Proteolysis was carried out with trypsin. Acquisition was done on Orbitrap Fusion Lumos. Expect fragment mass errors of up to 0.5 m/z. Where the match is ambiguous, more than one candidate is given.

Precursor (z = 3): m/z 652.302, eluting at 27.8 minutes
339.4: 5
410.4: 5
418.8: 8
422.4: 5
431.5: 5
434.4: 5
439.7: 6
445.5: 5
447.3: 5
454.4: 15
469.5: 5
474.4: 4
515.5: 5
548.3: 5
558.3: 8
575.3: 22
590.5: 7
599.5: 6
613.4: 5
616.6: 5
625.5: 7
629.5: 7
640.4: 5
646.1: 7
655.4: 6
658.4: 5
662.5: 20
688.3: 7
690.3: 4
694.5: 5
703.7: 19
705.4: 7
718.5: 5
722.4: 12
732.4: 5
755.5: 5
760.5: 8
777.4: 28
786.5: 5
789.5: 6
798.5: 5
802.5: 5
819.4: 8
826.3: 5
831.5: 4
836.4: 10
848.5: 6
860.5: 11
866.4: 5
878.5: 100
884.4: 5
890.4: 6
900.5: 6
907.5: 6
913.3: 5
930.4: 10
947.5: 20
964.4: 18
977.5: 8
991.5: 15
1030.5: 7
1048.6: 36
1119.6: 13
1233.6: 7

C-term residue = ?
Lysine (K).

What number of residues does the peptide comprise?
Length: 18 residues.

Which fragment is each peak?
[(434.4, "y4"), (548.3, "y5 +N"), (662.5, "y6 +N"), (777.4, "y7 +D"), (878.5, "y8 +T"), (991.5, "y9 +I"), (1048.6, "y10 +G"), (1119.6, "y11 +A"), (1233.6, "y12 +N"), (447.3, "b4"), (575.3, "b5 +Q"), (722.4, "b6 +F"), (836.4, "b7 +N"), (418.8, "b7 2+"), (907.5, "b8 +A"), (454.4, "b8 2+"), (964.4, "b9 +G"), (760.5, "y7-NH3"), (1030.5, "y10-H2O"), (558.3, "b5-NH3"), (819.4, "b7-NH3"), (890.4, "b8-NH3"), (947.5, "b9-NH3")]

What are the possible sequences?
  M[Oxidation]ANNQFNAGITDNNSLSK - 99%

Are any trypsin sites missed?
Missed cleavages: none.

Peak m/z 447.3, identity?
m/z 447.3 represents b4, namely the first 4 residues (MANN), charge 1+.

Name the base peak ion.
You are looking at y8 at m/z 878.5, which corresponds to the last 8 residues (TDNNSLSK), charge 1+.